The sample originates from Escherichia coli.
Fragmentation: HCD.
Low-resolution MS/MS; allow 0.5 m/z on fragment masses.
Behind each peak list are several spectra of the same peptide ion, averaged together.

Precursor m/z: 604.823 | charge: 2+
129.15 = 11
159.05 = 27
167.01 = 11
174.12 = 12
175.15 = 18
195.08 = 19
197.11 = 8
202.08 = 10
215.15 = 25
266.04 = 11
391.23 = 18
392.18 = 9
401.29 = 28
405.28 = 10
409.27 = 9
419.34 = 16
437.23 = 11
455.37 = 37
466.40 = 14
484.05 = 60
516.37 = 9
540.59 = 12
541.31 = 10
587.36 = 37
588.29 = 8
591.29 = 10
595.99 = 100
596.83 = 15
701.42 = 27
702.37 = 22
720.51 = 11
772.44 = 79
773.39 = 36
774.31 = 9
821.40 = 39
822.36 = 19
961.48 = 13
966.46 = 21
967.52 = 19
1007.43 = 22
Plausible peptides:
  EIGHANADIIR, 0.99
Elemental formula: C51H85N17O17; Calculated mass: 1207.6309 Da; Organism: Escherichia coli; Order taken from the database: none
Interpreted peaks:
129.15 = 11 "?"
159.05 = 27 "?"
167.01 = 11 "?"
174.12 = 12 "?"
175.15 = 18 "y1"
195.08 = 19 "?"
197.11 = 8 "?"
202.08 = 10 "?"
215.15 = 25 "a2"
266.04 = 11 "?"
391.23 = 18 "?"
392.18 = 9 "?"
401.29 = 28 "y3"
405.28 = 10 "?"
409.27 = 9 "a4"
419.34 = 16 "b4-H2O"
437.23 = 11 "b4"
455.37 = 37 "y8++"
466.40 = 14 "?"
484.05 = 60 "y9++"
516.37 = 9 "y4"
540.59 = 12 "y10++"
541.31 = 10 "?"
587.36 = 37 "y5"
588.29 = 8 "y5 iso1"
591.29 = 10 "?"
595.99 = 100 "p-H2O++"
596.83 = 15 "?"
701.42 = 27 "y6"
702.37 = 22 "?"
720.51 = 11 "?"
772.44 = 79 "y7"
773.39 = 36 "y7 iso1"
774.31 = 9 "?"
821.40 = 39 "?"
822.36 = 19 "?"
961.48 = 13 "?"
966.46 = 21 "y9"
967.52 = 19 "?"
1007.43 = 22 "?"